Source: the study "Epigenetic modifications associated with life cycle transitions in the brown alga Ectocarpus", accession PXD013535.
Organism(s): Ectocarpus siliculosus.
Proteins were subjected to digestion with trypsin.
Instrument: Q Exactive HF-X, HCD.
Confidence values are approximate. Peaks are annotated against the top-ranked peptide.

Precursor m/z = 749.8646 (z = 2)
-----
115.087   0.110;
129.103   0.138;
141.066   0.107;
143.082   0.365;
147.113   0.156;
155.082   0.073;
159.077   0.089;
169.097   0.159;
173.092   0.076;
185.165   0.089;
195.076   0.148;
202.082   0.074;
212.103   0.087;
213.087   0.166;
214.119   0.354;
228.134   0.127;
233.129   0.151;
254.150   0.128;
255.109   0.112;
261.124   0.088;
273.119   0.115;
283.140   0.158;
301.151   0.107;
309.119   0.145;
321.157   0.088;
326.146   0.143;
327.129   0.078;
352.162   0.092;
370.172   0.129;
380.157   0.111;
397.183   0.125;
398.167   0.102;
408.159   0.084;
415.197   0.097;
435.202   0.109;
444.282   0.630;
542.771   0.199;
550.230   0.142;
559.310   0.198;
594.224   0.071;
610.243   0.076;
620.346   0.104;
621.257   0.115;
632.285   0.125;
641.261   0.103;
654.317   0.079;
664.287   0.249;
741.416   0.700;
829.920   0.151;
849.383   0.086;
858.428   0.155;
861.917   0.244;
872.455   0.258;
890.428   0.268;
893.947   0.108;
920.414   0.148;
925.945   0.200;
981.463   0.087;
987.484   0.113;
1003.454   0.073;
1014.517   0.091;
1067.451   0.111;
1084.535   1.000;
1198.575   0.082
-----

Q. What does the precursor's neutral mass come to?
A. 1497.715 Da, found by subtracting 1.00728 from the m/z and multiplying the difference by 2.

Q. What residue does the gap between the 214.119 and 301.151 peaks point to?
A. Taking the difference yields 87.032, in agreement with serine (S), residue mass 87.032.

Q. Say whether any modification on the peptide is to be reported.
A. No, none to report.

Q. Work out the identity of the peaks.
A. a(2) = 115.087; y(1)-18 = 129.103; internal AS-18 = 141.066; b(2) = 143.082; y(1) = 147.113; internal AS = 159.077; internal PA = 169.097; internal SN = 202.082; internal NP = 212.103; internal PD = 213.087; b(3) = 214.119; internal ASN-18 = 255.109; internal ASN = 273.119; b(4)-18 = 283.140; b(4) = 301.151; internal NPD = 327.129; internal ASNP = 370.172; b(5)-18 = 397.183; b(5)-17 = 398.167; b(5) = 415.197; y(4) = 444.282; y(10)^2+ = 542.771; b(7)-17 = 610.243; internal PDMPAE = 641.261; y(7) = 741.416; y(8) = 872.455; y(9) = 987.484; y(10) = 1084.535; y(11) = 1198.575

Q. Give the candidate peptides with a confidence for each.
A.
- AAASNPDMPAEPTVK (almost certain)

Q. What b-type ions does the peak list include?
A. b2, b3, b4 and b5.

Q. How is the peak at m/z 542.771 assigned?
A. At m/z 542.771: y(10)^2+, corresponding to the last 10 residues (PDMPAEPTVK), charge 2+.

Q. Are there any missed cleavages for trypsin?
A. No site was missed.

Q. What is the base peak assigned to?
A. The m/z 1084.535 peak is y(10), meaning the last 10 residues (PDMPAEPTVK), charge 1+.